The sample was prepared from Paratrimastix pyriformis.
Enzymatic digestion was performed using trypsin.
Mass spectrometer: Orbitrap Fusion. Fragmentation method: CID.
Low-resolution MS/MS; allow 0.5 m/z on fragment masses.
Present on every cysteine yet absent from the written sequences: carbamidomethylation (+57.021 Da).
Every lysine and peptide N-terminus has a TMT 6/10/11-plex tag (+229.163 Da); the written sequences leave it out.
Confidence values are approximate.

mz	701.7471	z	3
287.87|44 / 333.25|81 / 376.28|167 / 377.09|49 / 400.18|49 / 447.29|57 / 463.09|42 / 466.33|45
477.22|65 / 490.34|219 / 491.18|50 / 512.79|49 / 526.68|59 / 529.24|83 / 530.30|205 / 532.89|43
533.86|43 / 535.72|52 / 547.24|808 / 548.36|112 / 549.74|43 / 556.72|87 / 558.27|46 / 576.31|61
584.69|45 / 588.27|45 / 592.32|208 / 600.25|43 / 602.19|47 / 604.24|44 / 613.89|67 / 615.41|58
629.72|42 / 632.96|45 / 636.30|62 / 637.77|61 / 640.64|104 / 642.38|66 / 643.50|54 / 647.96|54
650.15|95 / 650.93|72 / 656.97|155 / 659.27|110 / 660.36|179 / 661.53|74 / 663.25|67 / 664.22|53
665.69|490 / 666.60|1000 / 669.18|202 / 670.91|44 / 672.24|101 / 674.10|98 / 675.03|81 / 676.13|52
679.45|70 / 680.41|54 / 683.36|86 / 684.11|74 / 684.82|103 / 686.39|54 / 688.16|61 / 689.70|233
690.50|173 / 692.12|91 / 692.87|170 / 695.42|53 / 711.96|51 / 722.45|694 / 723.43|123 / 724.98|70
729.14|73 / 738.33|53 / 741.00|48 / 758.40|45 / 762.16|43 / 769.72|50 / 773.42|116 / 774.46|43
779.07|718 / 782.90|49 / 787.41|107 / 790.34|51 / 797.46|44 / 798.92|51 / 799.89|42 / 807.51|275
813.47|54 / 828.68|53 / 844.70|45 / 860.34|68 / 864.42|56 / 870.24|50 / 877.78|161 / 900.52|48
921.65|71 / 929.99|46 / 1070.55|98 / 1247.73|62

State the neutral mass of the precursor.
2102.219 Da, from (m/z − 1.00728) × 3.

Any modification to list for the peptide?
Yes. Present: oxidation on M10.

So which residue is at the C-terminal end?
Lysine, i.e. K.

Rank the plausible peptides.
NLTTPNTVIM[Oxidation]LIGNK
Assignment confidence: very strong, 99%

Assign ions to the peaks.
376.28,y1
377.09,y1 13C
490.34,y2
491.18,y2 13C
529.24,y3-H2O
530.30,a3 or y3-NH3
547.24,y3
548.36,y3 13C
558.27,b3
592.32,b9²⁺
656.97,b10-H2O²⁺
659.27,b4
660.36,y4
661.53,y4 13C
665.69,b10²⁺
722.45,b11²⁺
773.42,y5 or y12²⁺
779.07,b12²⁺
807.51,b13²⁺
1070.55,b8

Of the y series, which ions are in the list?
y1, y2, y3 and y4.

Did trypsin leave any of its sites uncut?
Missed cleavages: none.